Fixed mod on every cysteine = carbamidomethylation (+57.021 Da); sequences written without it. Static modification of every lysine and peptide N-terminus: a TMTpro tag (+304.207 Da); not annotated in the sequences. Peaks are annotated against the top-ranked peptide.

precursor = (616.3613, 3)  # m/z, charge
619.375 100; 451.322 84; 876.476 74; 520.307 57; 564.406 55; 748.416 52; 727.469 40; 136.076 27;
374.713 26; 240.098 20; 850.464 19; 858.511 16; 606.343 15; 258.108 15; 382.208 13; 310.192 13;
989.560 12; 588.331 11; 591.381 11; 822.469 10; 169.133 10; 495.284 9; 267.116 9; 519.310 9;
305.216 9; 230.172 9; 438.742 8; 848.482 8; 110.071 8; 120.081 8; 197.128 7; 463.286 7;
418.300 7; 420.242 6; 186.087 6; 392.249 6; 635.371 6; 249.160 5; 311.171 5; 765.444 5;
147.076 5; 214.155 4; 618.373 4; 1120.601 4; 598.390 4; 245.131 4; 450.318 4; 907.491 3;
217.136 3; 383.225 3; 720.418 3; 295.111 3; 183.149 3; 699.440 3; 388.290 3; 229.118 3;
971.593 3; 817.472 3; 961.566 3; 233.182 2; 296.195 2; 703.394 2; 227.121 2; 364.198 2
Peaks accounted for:
y1: 451.322
y2: 564.406
y3: 727.469
y4: 858.511
y5: 971.593
b1: 392.249
b2: 463.286
b3: 520.307
b4: 619.375
b5: 748.416
b6: 876.476
b7: 989.560
b8: 1120.601
y7-17(2+): 606.343
a4: 591.381
a5: 720.418
a6: 848.482
a7: 961.566
int(LM-28): 217.136
int(VE): 229.118
int(EQ-18): 240.098
int(LM): 245.131
int(EQ): 258.108
int(MY-28): 267.116
int(MY): 295.111
immonium Y: 136.076
whole tag: 305.216
Plausible peptides:
#1 SAGVEQLMYIK | firm, 99%
Modified residues: only the fixed ones | Monoisotopic mass: 1846.0520 Da | Error: +5.5 ppm | Intensity explained: 72% | Backbone bonds with an ion: 10 of 10 | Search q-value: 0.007 | From protein: Protein FAM50A (FAM50A, Q14320) | Position in protein: 243-253 | Organism: Homo sapiens | Order not fixed by the main ion series: none

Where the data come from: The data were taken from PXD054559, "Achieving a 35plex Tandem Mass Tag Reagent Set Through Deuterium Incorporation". Taxon: Homo sapiens. Sample conditions: material: cells. Protease: trypsin. Frag. method: HCD.